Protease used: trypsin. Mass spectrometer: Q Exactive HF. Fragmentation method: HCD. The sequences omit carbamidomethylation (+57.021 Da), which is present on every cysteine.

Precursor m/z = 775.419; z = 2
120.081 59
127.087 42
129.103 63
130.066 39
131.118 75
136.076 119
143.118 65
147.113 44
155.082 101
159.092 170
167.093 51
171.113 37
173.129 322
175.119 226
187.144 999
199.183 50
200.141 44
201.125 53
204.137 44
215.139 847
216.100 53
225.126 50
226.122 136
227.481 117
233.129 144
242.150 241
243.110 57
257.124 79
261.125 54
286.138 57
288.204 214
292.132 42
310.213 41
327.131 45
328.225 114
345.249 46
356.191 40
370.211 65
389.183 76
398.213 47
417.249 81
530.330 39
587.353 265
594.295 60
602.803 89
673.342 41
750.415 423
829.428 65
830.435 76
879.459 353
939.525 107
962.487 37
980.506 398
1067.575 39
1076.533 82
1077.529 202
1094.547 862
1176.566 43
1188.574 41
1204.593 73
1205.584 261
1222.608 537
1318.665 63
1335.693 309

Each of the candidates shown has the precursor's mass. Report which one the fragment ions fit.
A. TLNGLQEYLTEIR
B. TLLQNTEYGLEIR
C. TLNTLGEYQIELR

Chosen: B (TLLQNTEYGLEIR). Matched b and y ions stand at 5 for A, 13 for B and 6 for C.

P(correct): 0.99
Marked peaks: 136.076 immonium Y; 143.118 GL-CO internal; 171.113 GL internal; 175.119 y1; 187.144 a2; 215.139 b2; 216.100 NT internal; 242.150 LQ internal; 243.110 QN internal; 288.204 y2; 310.213 b3-H2O; 328.225 b3; 356.191 LQN internal; 417.249 y3; 530.330 y4; 587.353 y5; 602.803 y10-H2O++; 750.415 y6; 879.459 y7; 962.487 y8-H2O; 980.506 y8; 1076.533 y9-H2O; 1077.529 y9-NH3; 1094.547 y9; 1204.593 y10-H2O; 1205.584 y10-NH3; 1222.608 y10; 1318.665 y11-NH3; 1335.693 y11